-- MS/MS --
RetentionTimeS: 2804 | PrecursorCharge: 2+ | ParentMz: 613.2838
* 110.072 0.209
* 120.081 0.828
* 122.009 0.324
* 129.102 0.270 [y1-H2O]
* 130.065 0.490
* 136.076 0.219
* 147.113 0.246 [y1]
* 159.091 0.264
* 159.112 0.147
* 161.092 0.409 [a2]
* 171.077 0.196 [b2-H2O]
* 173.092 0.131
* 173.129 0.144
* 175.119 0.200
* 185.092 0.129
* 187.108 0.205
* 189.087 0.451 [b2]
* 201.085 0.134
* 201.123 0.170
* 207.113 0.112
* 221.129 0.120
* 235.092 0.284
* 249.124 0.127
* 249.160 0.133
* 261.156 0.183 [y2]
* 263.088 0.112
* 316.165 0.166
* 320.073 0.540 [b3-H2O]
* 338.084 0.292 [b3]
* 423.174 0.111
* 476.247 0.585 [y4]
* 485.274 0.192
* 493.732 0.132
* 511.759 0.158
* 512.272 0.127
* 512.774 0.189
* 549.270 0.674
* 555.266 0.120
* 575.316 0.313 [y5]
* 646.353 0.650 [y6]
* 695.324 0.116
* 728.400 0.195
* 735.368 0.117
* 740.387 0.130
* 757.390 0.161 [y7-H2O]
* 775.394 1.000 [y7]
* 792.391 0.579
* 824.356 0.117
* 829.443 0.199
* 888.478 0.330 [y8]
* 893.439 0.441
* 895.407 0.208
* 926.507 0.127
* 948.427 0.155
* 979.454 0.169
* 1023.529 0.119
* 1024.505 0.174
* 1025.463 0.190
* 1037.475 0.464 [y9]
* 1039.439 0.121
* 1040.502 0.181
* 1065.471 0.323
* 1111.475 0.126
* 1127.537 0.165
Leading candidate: TSC[Methylthio]IEAVSQNK - very strong
Mods: methylthio (MMTS) blocking on C3; Theoretical neutral mass: 1224.5479 Da; Bonds covered: 8 of 10; Measured neutral mass: 1224.553 Da; Residues the ladder does not order: T1-S2, S8-Q9

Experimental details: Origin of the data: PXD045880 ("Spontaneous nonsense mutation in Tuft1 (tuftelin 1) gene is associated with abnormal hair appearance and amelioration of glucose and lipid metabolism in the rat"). Sample from Rattus norvegicus. Sample details: strain: BXH6 recombinant inbred; material: liver; genotype: wild type. Digested with trypsin. Instrument = Orbitrap Exploris 480; fragmentation = HCD.